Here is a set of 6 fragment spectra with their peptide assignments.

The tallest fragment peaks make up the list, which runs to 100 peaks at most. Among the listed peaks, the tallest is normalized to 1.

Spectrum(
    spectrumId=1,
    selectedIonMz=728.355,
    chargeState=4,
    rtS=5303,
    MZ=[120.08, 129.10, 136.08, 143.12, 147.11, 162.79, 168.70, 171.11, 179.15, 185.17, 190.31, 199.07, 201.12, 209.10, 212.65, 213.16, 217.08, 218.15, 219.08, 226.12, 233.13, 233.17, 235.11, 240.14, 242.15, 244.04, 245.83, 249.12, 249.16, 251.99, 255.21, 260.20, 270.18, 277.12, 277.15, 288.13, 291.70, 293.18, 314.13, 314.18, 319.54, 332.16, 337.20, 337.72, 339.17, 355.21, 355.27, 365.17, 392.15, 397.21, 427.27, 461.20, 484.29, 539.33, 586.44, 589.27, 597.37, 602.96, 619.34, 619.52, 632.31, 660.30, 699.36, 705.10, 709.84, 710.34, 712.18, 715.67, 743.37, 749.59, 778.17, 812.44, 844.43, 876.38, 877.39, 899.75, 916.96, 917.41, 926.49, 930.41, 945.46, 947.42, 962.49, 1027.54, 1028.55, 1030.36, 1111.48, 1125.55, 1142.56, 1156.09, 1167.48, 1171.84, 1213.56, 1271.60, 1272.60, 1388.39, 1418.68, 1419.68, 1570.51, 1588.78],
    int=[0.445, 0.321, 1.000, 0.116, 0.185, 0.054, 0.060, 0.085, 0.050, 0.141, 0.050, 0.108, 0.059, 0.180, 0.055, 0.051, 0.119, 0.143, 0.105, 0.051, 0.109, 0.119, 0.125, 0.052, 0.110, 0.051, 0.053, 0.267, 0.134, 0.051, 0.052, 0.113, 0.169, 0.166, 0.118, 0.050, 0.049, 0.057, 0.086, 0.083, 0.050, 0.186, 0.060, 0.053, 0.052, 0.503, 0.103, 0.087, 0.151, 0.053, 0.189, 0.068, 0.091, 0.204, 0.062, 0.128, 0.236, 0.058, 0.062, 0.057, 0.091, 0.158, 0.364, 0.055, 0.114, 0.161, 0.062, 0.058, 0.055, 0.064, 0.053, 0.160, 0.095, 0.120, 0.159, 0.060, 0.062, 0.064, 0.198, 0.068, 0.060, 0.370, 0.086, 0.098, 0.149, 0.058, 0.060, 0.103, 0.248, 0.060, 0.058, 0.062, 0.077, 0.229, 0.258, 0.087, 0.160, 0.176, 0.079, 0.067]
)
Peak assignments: immonium F at 120.08, y1-H2O at 129.10, immonium Y at 136.08, internal GL-CO at 143.12, y1 at 147.11, internal GL at 171.11, internal LV-CO at 185.17, internal SE-H2O at 199.07, y2-NH3 at 201.12, internal HA at 209.10, internal LV at 213.16, internal SE at 217.08, y2 at 218.15, b2 at 219.08, internal AY at 235.11, internal LQ at 242.15, internal FE-CO at 249.12, internal YL-CO at 249.16, internal LVG at 270.18, internal FE at 277.12, internal YL at 277.15, b3 at 332.16, y3-H2O at 337.20, y3 at 355.21, internal FED at 392.15, y5 at 539.33, b5 at 589.27, a6 at 632.31, b6 at 660.30, y6 at 699.36, y12++ at 709.84, y12++ isotope at 710.34, y7 at 812.44, y15++ at 844.43, b8 at 876.38, y8 at 926.49, b9 at 947.42, y9 at 1027.54, y10-NH3 at 1125.55, y10 at 1142.56, y12 at 1418.68, y12 isotope at 1419.68, y14 at 1588.78
Putative IDs:
  M[Oxidation]ALQEASEAYLVGLFEDTNLC[Carbamidomethyl]AIHAK [99%]

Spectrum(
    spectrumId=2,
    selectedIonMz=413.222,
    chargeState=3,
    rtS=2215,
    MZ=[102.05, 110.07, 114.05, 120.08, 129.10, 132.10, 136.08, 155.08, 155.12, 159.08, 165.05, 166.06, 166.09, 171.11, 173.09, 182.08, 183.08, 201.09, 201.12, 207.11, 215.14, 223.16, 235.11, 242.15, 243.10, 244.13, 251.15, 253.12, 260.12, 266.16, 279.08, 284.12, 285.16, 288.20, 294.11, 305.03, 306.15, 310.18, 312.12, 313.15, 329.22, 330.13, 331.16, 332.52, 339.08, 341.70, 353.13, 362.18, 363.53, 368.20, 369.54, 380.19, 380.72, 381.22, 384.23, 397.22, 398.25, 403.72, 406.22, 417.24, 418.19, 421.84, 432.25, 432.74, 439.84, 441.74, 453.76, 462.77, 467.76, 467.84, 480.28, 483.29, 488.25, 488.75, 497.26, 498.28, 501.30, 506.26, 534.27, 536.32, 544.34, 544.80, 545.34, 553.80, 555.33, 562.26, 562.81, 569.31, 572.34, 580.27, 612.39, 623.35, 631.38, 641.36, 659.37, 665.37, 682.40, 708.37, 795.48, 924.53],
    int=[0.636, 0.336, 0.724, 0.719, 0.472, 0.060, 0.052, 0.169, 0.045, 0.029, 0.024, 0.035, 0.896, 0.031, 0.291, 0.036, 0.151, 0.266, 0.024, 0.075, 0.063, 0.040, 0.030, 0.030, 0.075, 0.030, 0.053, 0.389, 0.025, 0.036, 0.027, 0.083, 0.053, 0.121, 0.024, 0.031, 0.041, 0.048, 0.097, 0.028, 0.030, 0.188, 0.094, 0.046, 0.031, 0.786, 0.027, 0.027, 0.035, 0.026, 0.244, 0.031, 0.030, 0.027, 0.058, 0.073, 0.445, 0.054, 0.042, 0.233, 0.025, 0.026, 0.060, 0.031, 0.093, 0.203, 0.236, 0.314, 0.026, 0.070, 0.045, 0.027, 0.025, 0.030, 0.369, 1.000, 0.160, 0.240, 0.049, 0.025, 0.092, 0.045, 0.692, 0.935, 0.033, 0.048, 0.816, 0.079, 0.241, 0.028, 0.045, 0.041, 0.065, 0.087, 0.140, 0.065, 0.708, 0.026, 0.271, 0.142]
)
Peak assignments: immonium E at 102.05, immonium H at 110.07, b1 at 114.05, y1 at 132.10, internal EA-CO at 173.09, internal EA-H2O at 183.08, internal EA at 201.09, b2 at 243.10, internal LH at 251.15, internal HK at 266.16, y2 at 288.20, internal EAE-H2O at 312.12, internal EAE at 330.13, y8+++ at 332.52, y5++ at 341.70, internal ELH-H2O at 362.18, internal ELH at 380.19, y6++ at 398.25, y3 at 417.24, y7-H2O++ at 453.76, y7++ at 462.77, y8++ at 498.28, y4 at 545.34, y9-H2O++ at 553.80, y9++ at 562.81, y5-NH3 at 665.37, y5 at 682.40, y6 at 795.48, y7 at 924.53
Putative IDs:
  [Acetyl]-AEAELHKERL [99%]

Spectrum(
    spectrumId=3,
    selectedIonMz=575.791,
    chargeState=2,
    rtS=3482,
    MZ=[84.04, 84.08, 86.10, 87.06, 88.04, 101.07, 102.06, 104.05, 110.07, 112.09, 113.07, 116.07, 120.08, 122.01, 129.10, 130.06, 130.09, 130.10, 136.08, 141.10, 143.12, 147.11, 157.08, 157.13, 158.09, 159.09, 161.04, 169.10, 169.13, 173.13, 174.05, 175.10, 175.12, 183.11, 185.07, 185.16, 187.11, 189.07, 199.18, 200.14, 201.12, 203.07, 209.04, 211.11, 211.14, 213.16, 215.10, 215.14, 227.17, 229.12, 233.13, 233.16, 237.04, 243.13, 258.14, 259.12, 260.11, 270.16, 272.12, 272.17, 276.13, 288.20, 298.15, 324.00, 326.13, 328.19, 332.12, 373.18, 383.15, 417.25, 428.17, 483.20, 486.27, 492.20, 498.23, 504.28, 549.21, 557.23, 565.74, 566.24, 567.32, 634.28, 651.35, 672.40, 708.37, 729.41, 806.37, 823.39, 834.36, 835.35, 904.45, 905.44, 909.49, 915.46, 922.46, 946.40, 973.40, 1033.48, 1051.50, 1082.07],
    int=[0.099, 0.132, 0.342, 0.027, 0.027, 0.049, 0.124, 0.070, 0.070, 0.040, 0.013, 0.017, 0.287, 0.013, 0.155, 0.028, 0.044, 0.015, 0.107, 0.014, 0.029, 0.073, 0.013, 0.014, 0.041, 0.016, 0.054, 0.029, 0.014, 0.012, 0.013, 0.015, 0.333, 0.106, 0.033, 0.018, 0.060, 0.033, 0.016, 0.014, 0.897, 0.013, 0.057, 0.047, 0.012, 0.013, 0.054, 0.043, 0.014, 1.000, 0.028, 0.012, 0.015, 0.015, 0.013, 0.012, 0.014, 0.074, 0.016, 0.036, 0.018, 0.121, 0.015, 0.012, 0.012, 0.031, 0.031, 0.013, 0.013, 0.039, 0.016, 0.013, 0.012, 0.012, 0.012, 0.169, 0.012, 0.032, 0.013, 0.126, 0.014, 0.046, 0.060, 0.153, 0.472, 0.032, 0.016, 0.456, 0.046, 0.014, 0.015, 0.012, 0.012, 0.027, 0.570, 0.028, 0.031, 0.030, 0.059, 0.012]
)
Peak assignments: immonium E-H2O at 84.04, immonium L/I at 86.10, immonium D at 88.04, immonium E at 102.06, immonium R-NH3 at 112.09, immonium F at 120.08, y1-NH3 at 158.09, y1 at 175.12, internal VD-CO at 187.11, a2 at 201.12, b2-H2O at 211.11, internal VD at 215.10, internal EL-CO at 215.14, b2 at 229.12, internal EL at 243.13, internal VDG at 272.12, y2 at 288.20, b3 at 328.19, y3 at 417.25, y4-H2O at 486.27, y4 at 504.28, y5 at 651.35, y6 at 708.37, y7-NH3 at 806.37, y7 at 823.39, y8-H2O at 904.45, y8-NH3 at 905.44, y8 at 922.46, y9 at 1051.50
Putative IDs:
  VEVDGFSELR [99%]

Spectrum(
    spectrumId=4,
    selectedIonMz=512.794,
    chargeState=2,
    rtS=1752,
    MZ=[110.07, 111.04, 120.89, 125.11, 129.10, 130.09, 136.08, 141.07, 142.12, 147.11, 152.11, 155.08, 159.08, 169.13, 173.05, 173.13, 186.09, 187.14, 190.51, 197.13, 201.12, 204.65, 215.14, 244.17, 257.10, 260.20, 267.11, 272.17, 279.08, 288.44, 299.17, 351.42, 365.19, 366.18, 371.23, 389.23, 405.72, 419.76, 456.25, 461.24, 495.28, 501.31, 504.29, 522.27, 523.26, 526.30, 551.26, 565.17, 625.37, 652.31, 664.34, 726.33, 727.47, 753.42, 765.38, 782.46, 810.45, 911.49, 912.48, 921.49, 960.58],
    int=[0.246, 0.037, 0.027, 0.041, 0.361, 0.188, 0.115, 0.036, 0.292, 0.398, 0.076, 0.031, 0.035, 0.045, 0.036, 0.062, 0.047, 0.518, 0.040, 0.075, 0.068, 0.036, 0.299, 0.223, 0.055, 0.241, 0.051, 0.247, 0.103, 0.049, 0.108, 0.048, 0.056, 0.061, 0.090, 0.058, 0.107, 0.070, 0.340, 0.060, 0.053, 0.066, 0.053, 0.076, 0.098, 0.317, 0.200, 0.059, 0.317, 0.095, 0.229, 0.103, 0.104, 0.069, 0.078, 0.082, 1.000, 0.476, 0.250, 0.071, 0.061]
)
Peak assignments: immonium H at 110.07, y1-H2O at 129.10, y1-NH3 at 130.09, internal TG-H2O at 141.07, y1 at 147.11, internal TG at 159.08, internal GQ at 186.09, a2 at 187.14, b2-H2O at 197.13, b2 at 215.14, a3 at 244.17, y2 at 260.20, internal HE at 267.11, internal VHE at 366.18, y3-H2O at 371.23, y3 at 389.23, y7++ at 405.72, y8++ at 456.25, parent-NH3++ at 504.29, y4 at 526.30, y5 at 625.37, y6 at 753.42, b7 at 765.38, y7 at 810.45, y8 at 911.49
Putative IDs:
  LTGQVHELK [99%]

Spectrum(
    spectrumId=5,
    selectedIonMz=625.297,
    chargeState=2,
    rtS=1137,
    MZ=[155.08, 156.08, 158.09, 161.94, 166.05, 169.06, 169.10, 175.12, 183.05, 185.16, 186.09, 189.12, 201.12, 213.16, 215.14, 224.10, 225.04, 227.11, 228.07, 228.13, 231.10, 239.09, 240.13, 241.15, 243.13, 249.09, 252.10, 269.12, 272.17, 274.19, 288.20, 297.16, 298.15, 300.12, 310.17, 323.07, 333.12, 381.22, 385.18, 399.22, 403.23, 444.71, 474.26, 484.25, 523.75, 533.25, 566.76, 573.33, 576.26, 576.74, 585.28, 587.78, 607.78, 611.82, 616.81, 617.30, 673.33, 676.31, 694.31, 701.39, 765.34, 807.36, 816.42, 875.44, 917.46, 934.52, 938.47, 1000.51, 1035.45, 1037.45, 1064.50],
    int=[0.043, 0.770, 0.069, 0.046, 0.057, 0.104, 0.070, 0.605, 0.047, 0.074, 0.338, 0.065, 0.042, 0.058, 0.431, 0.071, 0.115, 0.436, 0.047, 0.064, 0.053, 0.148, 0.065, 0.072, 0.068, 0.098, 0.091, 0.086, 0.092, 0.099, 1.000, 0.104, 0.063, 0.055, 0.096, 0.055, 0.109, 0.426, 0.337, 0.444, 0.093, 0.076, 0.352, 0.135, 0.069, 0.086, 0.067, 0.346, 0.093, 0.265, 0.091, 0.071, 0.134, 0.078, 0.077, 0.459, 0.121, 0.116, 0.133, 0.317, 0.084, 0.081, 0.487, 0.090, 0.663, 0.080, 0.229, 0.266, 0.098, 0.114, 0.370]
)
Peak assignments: a2 at 158.09, b2-NH3 at 169.06, y1 at 175.12, b2 at 186.09, b3-CH4SO at 269.12, y2 at 288.20, b3 at 333.12, internal VADL at 399.22, y3 at 403.23, y4 at 474.26, y9-H2O++ at 523.75, y5 at 573.33, y10-H2O++ at 587.78, y6 at 701.39, y7 at 816.42, y8 at 917.46, y9 at 1064.50
Putative IDs:
  GQM[Oxidation]TDQVADLR [99%]

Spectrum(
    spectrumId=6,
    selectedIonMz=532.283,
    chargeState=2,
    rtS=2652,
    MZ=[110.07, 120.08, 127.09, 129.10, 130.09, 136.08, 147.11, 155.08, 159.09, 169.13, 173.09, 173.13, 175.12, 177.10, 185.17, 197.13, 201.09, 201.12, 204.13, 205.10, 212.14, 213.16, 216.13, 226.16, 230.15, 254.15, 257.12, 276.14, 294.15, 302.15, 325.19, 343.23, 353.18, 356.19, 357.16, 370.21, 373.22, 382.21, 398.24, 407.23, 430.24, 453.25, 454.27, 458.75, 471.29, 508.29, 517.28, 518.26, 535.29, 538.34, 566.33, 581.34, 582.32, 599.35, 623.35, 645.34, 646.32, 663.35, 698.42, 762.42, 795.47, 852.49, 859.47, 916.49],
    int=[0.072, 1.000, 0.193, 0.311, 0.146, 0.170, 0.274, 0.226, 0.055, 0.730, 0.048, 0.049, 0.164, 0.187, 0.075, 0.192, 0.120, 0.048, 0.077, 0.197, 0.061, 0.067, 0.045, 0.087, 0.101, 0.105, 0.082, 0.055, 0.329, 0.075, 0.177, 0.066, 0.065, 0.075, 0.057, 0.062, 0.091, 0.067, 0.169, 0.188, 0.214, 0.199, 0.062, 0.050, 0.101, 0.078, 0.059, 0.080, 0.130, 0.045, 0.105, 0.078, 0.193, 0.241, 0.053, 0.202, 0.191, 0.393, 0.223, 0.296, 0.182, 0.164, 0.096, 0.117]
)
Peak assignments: immonium F at 120.08, y1-H2O at 129.10, y1-NH3 at 130.09, y1 at 147.11, a2 at 177.10, b2 at 205.10, y2-CH4SO at 230.15, internal GPV at 254.15, y2-H2O at 276.14, y2 at 294.15, b3 at 302.15, internal PVQ at 325.19, y3-CH4SO at 343.23, internal VQQ at 356.19, internal QQI at 370.21, internal GPVQ at 382.21, y7-CH4SO++ at 398.24, y3 at 407.23, y7++ at 430.24, internal PVQQ at 453.25, y8++ at 458.75, y4-CH4SO at 471.29, y4-H2O at 517.28, y4-NH3 at 518.26, y4 at 535.29, internal PVQQI at 566.33, y5-CH4SO at 599.35, y5-NH3 at 646.32, y5 at 663.35, y6-CH4SO at 698.42, y6 at 762.42, y7-CH4SO at 795.47, y8-CH4SO at 852.49, y7 at 859.47, y8 at 916.49
Putative IDs:
  FGPVQQIM[Oxidation]K [99%]

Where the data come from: Species of origin: Homo sapiens. Fragmentation mode: HCD.